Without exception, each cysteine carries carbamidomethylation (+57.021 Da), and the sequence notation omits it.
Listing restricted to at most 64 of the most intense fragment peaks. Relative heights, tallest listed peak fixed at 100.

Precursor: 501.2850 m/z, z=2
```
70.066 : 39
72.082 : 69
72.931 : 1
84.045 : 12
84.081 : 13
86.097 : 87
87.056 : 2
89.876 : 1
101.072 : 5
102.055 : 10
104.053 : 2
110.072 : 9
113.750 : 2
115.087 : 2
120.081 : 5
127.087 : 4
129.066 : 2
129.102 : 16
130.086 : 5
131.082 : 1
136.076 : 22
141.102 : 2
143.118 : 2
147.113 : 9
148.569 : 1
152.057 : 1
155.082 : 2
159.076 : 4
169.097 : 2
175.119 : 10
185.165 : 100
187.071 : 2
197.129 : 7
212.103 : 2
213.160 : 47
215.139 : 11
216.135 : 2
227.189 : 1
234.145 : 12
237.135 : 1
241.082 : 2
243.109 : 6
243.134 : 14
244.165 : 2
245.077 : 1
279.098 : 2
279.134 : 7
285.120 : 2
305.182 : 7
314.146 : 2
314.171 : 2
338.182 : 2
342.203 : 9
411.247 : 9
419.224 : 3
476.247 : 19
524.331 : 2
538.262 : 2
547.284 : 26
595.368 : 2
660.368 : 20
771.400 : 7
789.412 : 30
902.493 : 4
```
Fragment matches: 147.113 -> y1, 234.145 -> y2, 305.182 -> y3, 419.224 -> y4, 476.247 -> y5, 547.284 -> y6, 660.368 -> y7, 789.412 -> y8, 902.493 -> y9, 213.160 -> b2, 342.203 -> b3, 129.102 -> y1-H2O, 130.086 -> y1-NH3, 216.135 -> y2-H2O, 771.400 -> y8-H2O, 185.165 -> a2, 101.072 -> AG-CO internal, 129.066 -> AG internal, 131.082 -> AS-CO internal, 159.076 -> AS internal, 215.139 -> LE-CO internal, 243.109 -> AGN internal, 243.134 -> LE internal, 314.146 -> AGNA internal, 314.171 -> ELA internal, 72.082 -> immonium V, 84.045 -> immonium E-H2O, 84.081 -> immonium K-NH3, 86.097 -> immonium L/I, 87.056 -> immonium N, 102.055 -> immonium E
Proposed sequence: VLELAGNASK [0.99]
PTMs: none; Theoretical neutral mass: 1000.5553 Da; Explained intensity: 78%; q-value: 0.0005; Measured neutral mass: 1000.555 Da; Peptide ends: one end was not made by the enzyme

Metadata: The protein sample was treated with trypsin for digestion. Instrument of acquisition: Q Exactive.